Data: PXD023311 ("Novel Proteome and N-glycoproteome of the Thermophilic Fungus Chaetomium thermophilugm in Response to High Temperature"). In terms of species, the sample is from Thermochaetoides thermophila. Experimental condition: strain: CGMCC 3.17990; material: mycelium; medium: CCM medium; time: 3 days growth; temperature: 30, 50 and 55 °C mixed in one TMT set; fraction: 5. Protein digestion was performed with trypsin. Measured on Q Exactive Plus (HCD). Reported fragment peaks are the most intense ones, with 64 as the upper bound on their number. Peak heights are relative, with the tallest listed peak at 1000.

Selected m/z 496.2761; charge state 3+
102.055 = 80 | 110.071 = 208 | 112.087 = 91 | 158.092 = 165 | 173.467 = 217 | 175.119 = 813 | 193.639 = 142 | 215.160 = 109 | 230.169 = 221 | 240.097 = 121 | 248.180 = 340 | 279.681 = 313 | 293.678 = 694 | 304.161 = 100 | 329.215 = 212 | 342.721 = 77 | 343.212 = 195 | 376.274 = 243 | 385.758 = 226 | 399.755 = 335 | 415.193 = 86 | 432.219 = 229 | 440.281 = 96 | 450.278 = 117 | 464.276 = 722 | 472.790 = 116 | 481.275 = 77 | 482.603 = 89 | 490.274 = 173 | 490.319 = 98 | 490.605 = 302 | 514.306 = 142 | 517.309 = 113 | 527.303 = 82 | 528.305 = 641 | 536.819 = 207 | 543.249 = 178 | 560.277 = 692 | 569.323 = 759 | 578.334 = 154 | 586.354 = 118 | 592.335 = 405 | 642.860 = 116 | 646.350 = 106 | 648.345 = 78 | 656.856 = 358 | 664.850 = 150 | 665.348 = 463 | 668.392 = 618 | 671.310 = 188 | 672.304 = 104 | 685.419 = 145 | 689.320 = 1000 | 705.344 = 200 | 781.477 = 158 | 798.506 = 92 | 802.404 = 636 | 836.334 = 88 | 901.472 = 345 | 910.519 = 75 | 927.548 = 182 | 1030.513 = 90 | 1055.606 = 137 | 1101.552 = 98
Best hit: (+229.16)-RAEVLEQQER
Posterior probability: 0.99
Alternatives: -
Chemical formula: C59[13C]4H108N19[15N]O21; Calculated mass: 1485.8102 Da; Intensity explained: 72%; Bonds covered: 9 of 9; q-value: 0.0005; Protein: FAM50A/XAP5 C-terminal domain-containing protein (CTHT_0031710, G0S4U5); Residues: 317-326; Observed mass: 1485.806 Da; Residues the ladder does not order: none
Annotated peaks:
102.055 = 80 immonium E | 110.071 = 208 ? | 112.087 = 91 immonium R-17 | 158.092 = 165 y1-17 | 173.467 = 217 ? | 175.119 = 813 y1 | 193.639 = 142 b1(2+) | 215.160 = 109 ? | 230.169 = 221 intact tag | 240.097 = 121 ? | 248.180 = 340 ? | 279.681 = 313 ? | 293.678 = 694 b3(2+) | 304.161 = 100 y2 | 329.215 = 212 ? | 342.721 = 77 ? | 343.212 = 195 b4(2+) | 376.274 = 243 ? | 385.758 = 226 ? | 399.755 = 335 b5(2+) | 415.193 = 86 y3-17 | 432.219 = 229 y3 | 440.281 = 96 b2-17 | 450.278 = 117 ? | 464.276 = 722 b6(2+) | 472.790 = 116 ? | 481.275 = 77 ? | 482.603 = 89 ? | 490.274 = 173 precursor-18(3+) | 490.319 = 98 ? | 490.605 = 302 precursor-17(3+) | 514.306 = 142 ? | 517.309 = 113 ? | 527.303 = 82 ? | 528.305 = 641 b7(2+) | 536.819 = 207 ? | 543.249 = 178 y4-17 | 560.277 = 692 y4 | 569.323 = 759 b3-17 | 578.334 = 154 ? | 586.354 = 118 b3 | 592.335 = 405 b8(2+) | 642.860 = 116 ? | 646.350 = 106 ? | 648.345 = 78 b9-17(2+) | 656.856 = 358 b9(2+) | 664.850 = 150 ? | 665.348 = 463 ? | 668.392 = 618 b4-17 | 671.310 = 188 y5-18 | 672.304 = 104 ? | 685.419 = 145 b4 | 689.320 = 1000 y5 | 705.344 = 200 ? | 781.477 = 158 b5-17 | 798.506 = 92 b5 | 802.404 = 636 y6 | 836.334 = 88 ? | 901.472 = 345 y7 | 910.519 = 75 b6-17 | 927.548 = 182 b6 | 1030.513 = 90 y8 | 1055.606 = 137 b7 | 1101.552 = 98 y9